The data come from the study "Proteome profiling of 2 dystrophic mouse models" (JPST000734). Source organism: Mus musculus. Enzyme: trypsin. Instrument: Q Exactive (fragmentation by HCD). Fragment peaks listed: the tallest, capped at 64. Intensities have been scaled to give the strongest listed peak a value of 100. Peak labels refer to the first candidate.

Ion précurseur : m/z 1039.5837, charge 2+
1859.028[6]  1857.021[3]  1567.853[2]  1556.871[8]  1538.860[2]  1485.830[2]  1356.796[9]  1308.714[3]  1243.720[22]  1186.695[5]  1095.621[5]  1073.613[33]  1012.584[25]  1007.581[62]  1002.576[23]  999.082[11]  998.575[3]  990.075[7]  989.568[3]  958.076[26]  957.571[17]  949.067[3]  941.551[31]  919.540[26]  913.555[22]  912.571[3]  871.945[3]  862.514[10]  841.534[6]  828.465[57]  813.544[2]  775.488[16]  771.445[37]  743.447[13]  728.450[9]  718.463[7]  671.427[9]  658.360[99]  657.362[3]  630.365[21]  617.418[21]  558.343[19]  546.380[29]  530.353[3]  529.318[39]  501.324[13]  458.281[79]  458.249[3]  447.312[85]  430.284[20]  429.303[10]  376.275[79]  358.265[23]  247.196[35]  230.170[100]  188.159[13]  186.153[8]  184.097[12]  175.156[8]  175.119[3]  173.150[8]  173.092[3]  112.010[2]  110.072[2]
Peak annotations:
376.275  y1 +K[TMT6plex]
447.312  y2 +A
546.380  y3 +V
617.418  y4 +A
718.463  y5 +T
775.488  y6 +G
862.514  y7 +S
919.540  y8 +G
458.281  b1 +[TMT6plex]-K[Succinyl]
529.318  b2 +A
658.360  b3 +E
771.445  b4 +I
828.465  b5 +G
941.551  b6 +I
1012.584  b7 +A
358.265  y1-H2O
429.303  y2-H2O
1002.576  y9-CH4SO
1073.613  y10-CH4SO
1186.695  y11-CH4SO
1243.720  y12-CH4SO
1356.796  y13-CH4SO
1095.621  b8-CH4SO
1567.853  b14-CH4SO
430.284  a1
501.324  a2
630.365  a3
743.447  a4
913.555  a6
1007.581  p-CH4SO(2+)
173.092  int(TA)
230.170  intact tag
Match: [TMT6plex]-K[Succinyl]AEIGIAM[Oxidation]GSGTAVAK[TMT6plex] (90%)
PTMs: a TMT 6/10/11-plex tag on the N-terminus, succinylation on K1, oxidation on M8 and a TMT 6/10/11-plex tag on K16; Elemental formula: C84[13C]8H158N20[15N]2O29S; Monoisotopic mass: 2077.1495 Da; Error: +1.6 ppm; Backbone bonds with an ion: 15 of 15; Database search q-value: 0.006; Order not shown by the fragments: none